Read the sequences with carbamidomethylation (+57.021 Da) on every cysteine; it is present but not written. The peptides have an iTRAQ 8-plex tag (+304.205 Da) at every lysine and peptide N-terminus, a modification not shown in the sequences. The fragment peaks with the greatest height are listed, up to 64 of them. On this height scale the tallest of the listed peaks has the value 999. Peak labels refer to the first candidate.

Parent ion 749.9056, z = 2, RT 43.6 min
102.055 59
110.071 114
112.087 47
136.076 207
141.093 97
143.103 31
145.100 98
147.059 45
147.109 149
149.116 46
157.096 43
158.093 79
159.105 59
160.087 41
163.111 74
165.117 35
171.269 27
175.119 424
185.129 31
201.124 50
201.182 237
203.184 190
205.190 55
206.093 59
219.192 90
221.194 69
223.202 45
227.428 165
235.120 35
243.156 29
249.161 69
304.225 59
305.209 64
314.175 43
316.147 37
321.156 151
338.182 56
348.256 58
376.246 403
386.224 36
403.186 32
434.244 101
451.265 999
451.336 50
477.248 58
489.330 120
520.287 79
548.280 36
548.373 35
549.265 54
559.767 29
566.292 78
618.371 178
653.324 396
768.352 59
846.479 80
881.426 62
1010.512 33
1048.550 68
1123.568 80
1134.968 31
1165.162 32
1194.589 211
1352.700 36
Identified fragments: y3 (451.265); y1 (175.119); b1 (376.246); y5 (653.324); Imm-Y (136.076); b3 (618.371); y2-NH3 (321.156); b2 (489.330); y3-NH3 (434.244); b5 (846.479); y9 (1123.568); y1-NH3 (158.093); y4 (566.292); b7 (1048.550); y7 (881.426); Imm-E (102.055); y6 (768.352); a1 (348.256); y2 (338.182); y4-NH3 (549.265); Imm-R-NH3 (112.087); y4-H2O (548.280)
Top candidate: ALELDSN[+0.9840]LYR
Confidence: very strong
Mods: deamidation on N7 | Elemental formula: C59[13C]7H107N16[15N]O22 | Monoisotopic mass: 1497.7982 Da | Share of listed intensity explained: 57% | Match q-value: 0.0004 | Neutral mass: 1497.797 Da | Order taken from the database: none

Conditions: The origin of the sample is Capra hircus. Experimental condition: strain: Anhui white goat; material: ovary; itraq mix: prepubertal and pubertal ovaries. Proteolysis was carried out with trypsin. The mass spectrometer used for acquisition was Q Exactive HF.